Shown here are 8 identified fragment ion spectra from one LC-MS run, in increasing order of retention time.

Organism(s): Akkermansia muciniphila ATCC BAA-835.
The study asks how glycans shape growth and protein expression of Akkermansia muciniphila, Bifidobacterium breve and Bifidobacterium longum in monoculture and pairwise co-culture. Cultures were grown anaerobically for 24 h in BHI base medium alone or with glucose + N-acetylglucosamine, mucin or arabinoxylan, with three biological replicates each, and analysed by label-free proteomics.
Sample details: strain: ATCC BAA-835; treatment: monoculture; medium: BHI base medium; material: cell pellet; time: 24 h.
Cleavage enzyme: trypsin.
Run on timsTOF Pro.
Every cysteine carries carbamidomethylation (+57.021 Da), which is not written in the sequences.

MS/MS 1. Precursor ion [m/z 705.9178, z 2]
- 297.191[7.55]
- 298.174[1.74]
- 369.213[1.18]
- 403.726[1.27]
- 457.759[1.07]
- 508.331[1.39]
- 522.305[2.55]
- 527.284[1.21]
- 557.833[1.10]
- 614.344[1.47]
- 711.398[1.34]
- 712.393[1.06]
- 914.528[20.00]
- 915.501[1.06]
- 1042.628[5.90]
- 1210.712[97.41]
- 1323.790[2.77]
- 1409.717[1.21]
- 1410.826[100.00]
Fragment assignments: 914.528 y9, 1042.628 y10, 1210.712 y12, 1323.790 y13, 298.174 b3, 369.213 b4, 1410.826 p, 297.191 int. PAK, 527.284 int. PLSQT
Proposed peptide: SIPAKPLSQTLAGK
Chance of being right: 0.90
Precursor mass error: -2.2 ppm | Backbone bonds with an ion: 5 of 13 | Protein match: Peptidase C39-like domain-containing protein (Amuc_2035, B2UP74) | Position in protein: 221-234 | Residues the ladder does not order: P6-K14

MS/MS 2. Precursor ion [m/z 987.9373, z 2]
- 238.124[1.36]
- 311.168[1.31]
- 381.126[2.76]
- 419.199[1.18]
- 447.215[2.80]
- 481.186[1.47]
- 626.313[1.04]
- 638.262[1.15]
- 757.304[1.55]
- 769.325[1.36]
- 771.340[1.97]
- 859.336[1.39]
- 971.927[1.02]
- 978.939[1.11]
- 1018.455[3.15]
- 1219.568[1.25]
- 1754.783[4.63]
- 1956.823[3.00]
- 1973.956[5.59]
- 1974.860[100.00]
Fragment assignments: 447.215 y4, 1018.455 y9, 1754.783 y15, 381.126 b3, 757.304 b6, 978.939 p-H2O 2+, 1974.860 p
Proposed peptide: GYCTQFTVFTGHEGENK
Chance of being right: 0.90
Precursor mass error: +1.1 ppm | Backbone bonds with an ion: 5 of 16 | Protein match: uroporphyrinogen-III C-methyltransferase (Amuc_0896, B2UQJ4) | Position in protein: 136-152 | Residues the ladder does not order: G1-Y2, T4-F6, T7-V8, F9-E13, G14-K17

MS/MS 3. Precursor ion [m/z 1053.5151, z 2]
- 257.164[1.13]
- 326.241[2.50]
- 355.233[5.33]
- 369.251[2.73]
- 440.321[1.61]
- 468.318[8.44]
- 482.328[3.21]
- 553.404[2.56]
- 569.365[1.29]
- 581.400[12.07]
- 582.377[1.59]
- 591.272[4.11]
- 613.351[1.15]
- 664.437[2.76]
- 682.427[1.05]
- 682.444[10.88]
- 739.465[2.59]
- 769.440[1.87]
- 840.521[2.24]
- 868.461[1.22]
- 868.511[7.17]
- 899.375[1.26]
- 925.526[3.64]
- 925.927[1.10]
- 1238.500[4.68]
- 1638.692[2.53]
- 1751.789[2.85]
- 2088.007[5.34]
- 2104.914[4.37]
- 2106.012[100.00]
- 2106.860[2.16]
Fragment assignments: 591.272 y6, 1238.500 y12, 1638.692 y16, 1751.789 y17, 925.927 y18 2+, 355.233 b4, 468.318 b5, 581.400 b6, 682.444 b7, 739.465 b8, 868.511 b9, 925.526 b10, 664.437 b7-H2O, 440.321 a5, 553.404 a6, 840.521 a9, 2106.012 p, 326.241 int. VIL
Proposed peptide: VGVVILTGEGPDAFCSGGDQK
Chance of being right: 0.90
Precursor mass error: +2.7 ppm | Backbone bonds with an ion: 9 of 20 | Protein match: 1,4-dihydroxy-2-naphthoyl-CoA synthase (menB, B2UMY4) | Position in protein: 59-79 | Residues the ladder does not order: V1-V3, P11-C15, S16-K21

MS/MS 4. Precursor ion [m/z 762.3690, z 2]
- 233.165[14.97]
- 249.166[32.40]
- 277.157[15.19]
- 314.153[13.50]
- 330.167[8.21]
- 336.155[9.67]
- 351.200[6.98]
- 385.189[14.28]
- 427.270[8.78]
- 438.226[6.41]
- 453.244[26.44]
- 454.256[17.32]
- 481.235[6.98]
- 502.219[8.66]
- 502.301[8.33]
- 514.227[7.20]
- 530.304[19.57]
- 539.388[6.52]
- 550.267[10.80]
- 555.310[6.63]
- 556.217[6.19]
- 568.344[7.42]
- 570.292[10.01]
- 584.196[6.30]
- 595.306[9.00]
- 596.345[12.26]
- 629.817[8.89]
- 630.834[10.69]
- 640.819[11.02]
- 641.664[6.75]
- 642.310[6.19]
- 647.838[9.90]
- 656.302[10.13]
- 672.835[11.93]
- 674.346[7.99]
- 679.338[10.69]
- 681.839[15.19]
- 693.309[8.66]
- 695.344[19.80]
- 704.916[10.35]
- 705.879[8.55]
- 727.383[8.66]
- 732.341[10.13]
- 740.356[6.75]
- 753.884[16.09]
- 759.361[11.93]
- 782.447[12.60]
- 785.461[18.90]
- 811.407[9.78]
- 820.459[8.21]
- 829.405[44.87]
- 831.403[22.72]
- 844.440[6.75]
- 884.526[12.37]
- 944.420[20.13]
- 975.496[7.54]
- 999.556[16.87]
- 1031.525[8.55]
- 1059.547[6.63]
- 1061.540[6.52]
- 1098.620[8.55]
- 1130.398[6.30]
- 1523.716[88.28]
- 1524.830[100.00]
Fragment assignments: 502.301 y4, 732.341 y6, 829.405 y7, 944.420 y8, 277.157 b2, 481.235 b4, 695.344 b6, 811.407 y7-H2O
Proposed peptide: YIGFVDPDDVVER
Chance of being right: 0.90
Precursor mass error: -4.5 ppm | Backbone bonds with an ion: 6 of 12 | Protein match: Glycosyl transferase family 2 (Amuc_0945, B2UQP2) | Position in protein: 85-97 | Residues the ladder does not order: Y1-I2, G3-F4, V10-R13

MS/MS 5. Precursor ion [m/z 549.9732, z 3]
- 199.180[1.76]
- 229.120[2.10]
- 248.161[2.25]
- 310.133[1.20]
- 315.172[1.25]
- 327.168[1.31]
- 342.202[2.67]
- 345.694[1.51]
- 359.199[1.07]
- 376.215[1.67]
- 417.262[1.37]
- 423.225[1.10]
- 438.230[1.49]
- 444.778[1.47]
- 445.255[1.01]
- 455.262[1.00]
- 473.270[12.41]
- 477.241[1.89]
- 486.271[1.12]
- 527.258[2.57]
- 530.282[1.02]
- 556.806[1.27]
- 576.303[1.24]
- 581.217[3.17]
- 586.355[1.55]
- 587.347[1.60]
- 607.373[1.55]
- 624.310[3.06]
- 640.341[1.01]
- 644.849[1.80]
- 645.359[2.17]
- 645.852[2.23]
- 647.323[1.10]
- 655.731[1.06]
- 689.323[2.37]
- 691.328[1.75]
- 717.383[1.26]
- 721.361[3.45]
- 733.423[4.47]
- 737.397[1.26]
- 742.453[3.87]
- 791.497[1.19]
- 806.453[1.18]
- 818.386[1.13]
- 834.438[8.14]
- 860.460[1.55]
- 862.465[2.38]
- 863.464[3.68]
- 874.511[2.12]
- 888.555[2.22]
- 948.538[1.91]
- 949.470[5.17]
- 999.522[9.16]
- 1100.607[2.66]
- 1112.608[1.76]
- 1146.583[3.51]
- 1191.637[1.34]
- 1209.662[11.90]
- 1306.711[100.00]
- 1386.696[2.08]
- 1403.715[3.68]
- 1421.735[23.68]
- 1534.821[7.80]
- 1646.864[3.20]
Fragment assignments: 248.161 y2, 376.215 y3, 473.270 y4, 586.355 y5, 733.423 y6, 862.465 y7, 999.522 y8, 1112.608 y9, 556.806 y9 2+, 1209.662 y10, 1306.711 y11, 1421.735 y12, 1534.821 y13, 342.202 b3, 455.262 y4-H2O, 423.225 y7-NH3 2+, 644.849 y11-H2O 2+, 1403.715 y12-H2O, 199.180 a2, 327.168 int. PQT, 445.255 int. PPLH, 477.241 int. PLHE, 486.271 int. FLPQ, 527.258 int. LHEF, 624.310 int. PLHEF, 721.361 int. PPLHEF, 737.397 int. PLHEFL
Proposed peptide: LLDPPLHEFLPQTK
Chance of being right: 0.99
Precursor mass error: -3.3 ppm | Backbone bonds with an ion: 12 of 13 | Protein match: Pyruvate, phosphate dikinase (Amuc_1974, B2UNS1) | Position in protein: 658-671 | Residues the ladder does not order: T13-K14

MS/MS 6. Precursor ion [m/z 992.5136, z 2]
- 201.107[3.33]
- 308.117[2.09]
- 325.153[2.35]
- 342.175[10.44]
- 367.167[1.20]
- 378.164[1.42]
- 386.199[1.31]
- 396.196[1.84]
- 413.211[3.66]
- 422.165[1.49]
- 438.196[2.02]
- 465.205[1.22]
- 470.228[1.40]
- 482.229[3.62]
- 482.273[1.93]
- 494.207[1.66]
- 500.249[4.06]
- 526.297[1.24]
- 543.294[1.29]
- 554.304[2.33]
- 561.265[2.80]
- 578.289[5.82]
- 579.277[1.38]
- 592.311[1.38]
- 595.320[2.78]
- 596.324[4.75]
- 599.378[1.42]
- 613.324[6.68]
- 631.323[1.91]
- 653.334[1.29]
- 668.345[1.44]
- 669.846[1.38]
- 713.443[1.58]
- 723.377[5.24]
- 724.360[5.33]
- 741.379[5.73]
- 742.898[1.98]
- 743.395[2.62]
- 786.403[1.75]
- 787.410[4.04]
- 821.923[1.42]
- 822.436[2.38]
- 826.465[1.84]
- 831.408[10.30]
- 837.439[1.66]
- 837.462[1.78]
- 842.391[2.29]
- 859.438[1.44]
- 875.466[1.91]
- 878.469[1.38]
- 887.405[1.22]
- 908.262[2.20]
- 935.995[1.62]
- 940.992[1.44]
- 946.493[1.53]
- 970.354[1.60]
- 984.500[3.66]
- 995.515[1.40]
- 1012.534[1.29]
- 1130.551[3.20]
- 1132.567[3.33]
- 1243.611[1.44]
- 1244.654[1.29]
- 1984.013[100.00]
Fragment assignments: 554.304 y4, 668.345 y5, 831.408 y6, 1130.551 y9, 1243.611 y10, 742.898 y12 2+, 786.403 y13 2+, 821.923 y14 2+, 878.469 y15 2+, 342.175 b3, 413.211 b4, 500.249 b5, 613.324 b6, 741.379 b7, 325.153 b3-NH3, 482.229 b5-H2O, 595.320 b6-H2O, 723.377 b7-H2O, 724.360 b7-NH3, 837.439 b8-NH3, 1984.013 p, 386.199 int. NLAS, 743.395 y12 2+ isotope
Proposed peptide: NNLASIQLGELYNEIHR
Chance of being right: 0.99
Precursor mass error: -2.4 ppm | Backbone bonds with an ion: 10 of 16 | Protein match: Uncharacterized protein (Amuc_1717, B2UMH9) | Position in protein: 474-490 | Residues the ladder does not order: G9-L11, E14-R17

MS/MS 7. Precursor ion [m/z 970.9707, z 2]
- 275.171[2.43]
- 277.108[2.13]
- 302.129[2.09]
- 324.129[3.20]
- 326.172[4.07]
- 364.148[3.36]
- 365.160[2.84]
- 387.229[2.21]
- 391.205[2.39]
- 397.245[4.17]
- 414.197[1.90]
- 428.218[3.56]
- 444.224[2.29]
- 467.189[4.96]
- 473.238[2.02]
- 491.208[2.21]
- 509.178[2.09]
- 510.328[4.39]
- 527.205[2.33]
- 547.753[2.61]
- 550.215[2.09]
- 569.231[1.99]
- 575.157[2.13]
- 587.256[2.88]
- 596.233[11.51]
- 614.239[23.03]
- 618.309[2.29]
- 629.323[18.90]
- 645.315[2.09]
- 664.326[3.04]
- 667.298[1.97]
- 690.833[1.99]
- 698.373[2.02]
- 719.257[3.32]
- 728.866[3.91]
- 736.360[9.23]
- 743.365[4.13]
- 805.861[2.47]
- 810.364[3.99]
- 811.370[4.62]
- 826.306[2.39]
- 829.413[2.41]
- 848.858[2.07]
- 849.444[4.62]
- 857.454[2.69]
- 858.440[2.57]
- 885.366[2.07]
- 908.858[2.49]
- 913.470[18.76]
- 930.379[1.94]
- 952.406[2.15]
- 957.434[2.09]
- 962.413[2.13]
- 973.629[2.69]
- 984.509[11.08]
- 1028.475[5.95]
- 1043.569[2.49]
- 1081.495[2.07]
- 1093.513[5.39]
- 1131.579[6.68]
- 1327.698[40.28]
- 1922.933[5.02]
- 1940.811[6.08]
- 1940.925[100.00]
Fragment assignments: 275.171 y2, 629.323 y5, 743.365 y6, 913.470 y8, 984.509 y9, 1131.579 y10, 1327.698 y12, 728.866 y13 2+, 614.239 b5, 810.364 b7, 957.434 b8, 1028.475 b9, 467.189 b4-H2O, 596.233 b5-H2O, 1940.925 p, 326.172 int. EPV, 364.148 int. SFE, 473.238 int. FEPV
Proposed peptide: SYSFEPVFAGLNPEQQK
Chance of being right: 0.99
Precursor mass error: -2.4 ppm | Backbone bonds with an ion: 8 of 16 | Protein match: beta-N-acetylhexosaminidase (Amuc_1669, B2UM43) | Position in protein: 462-478 | Residues the ladder does not order: S1-F4, P6-V7, G10-L11, P13-Q15, Q16-K17

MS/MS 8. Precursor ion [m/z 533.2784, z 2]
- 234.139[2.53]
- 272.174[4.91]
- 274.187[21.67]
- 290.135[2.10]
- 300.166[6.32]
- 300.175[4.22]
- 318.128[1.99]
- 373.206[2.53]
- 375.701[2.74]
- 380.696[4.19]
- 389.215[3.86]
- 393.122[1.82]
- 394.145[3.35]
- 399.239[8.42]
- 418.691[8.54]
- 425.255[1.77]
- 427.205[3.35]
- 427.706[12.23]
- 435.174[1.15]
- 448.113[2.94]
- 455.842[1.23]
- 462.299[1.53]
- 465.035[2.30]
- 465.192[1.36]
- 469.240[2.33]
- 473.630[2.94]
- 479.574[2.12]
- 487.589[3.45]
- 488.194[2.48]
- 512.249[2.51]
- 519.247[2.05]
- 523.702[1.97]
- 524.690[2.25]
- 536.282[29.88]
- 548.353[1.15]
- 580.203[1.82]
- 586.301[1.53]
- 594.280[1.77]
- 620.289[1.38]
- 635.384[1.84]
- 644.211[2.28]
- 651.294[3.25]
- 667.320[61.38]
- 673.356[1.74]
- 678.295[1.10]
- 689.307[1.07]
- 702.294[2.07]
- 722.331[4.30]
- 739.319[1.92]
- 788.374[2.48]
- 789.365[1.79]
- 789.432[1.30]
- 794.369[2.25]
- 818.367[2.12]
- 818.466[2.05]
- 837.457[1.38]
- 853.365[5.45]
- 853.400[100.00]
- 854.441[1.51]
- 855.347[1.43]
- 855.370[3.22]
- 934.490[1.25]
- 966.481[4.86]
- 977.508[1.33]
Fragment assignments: 274.187 y2, 389.215 y3, 536.282 y4, 667.320 y5, 853.400 y6, 427.205 y6 2+, 966.481 y7, 399.239 b3, 418.691 y6-NH3 2+, 318.128 int. WM, 394.145 int. MFD, 465.192 int. WMF
Proposed peptide: VLWMFDVR
Chance of being right: 0.99
Precursor mass error: -5.1 ppm | Backbone bonds with an ion: 6 of 7 | Protein match: Tetratricopeptide TPR_2 repeat protein (Amuc_0610, B2UPH0) | Position in protein: 136-143 | Residues the ladder does not order: V7-R8